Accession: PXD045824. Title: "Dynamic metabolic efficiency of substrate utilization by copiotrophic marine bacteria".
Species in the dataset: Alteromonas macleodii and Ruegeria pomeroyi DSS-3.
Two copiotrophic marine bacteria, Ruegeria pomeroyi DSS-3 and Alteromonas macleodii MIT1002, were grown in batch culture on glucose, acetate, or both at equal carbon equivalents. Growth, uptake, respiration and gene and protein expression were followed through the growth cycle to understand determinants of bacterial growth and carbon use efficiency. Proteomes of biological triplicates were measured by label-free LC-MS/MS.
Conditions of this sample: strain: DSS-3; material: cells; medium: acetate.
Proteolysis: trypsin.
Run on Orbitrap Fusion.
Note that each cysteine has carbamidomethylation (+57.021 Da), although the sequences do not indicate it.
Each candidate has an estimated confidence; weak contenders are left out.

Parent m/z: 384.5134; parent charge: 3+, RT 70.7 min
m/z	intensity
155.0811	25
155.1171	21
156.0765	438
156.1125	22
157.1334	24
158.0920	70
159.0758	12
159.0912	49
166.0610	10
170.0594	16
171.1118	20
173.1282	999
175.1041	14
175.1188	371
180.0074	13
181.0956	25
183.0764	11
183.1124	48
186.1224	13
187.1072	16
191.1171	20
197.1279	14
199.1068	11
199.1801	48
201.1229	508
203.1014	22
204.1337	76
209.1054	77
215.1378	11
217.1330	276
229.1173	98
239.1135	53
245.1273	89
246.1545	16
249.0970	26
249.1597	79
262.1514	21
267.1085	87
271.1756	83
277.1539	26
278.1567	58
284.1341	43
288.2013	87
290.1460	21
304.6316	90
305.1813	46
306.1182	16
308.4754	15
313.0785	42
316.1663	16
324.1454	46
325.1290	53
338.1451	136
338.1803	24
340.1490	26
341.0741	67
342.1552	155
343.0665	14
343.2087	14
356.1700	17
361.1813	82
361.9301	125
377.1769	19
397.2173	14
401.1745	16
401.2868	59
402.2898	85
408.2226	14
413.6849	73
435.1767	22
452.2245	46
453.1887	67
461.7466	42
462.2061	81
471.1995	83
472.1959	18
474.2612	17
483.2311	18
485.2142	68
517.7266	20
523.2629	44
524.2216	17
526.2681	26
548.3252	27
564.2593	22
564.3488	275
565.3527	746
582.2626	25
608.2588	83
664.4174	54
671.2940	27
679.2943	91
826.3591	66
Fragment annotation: 201.1229 is a2; 156.0765 is y1; 342.1552 is y2; 338.1451 is int(AHE); 229.1173 is b2; 679.2943 is y5; 304.6316 is y4 2+; 608.2588 is y4; 471.1995 is y3; 462.2061 is y7 2+; 413.6849 is y6 2+; 485.2142 is int(FAHE); 453.1887 is y3-H2O; 826.3591 is y6; 159.0912 is imm(W); 324.1454 is y2-H2O; 526.2681 is b5-H2O; 340.1490 is y5 2+; 582.2626 is int(PFAHE); 517.7266 is y8-H2O 2+; 524.2216 is int(AHEW); 356.1700 is int(FAH); 316.1663 is int(PFA); 308.4754 is y7 3+
Rank 1: VEPFAHEWH
Certainty: confident
PTMs: none; Formula: C55H70N14O14; Share of listed intensity explained: 31%; Bond coverage: 7 of 8; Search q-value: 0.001; Protein's organism: Ruegeria pomeroyi; Residues whose order the peaks leave open: V1-E2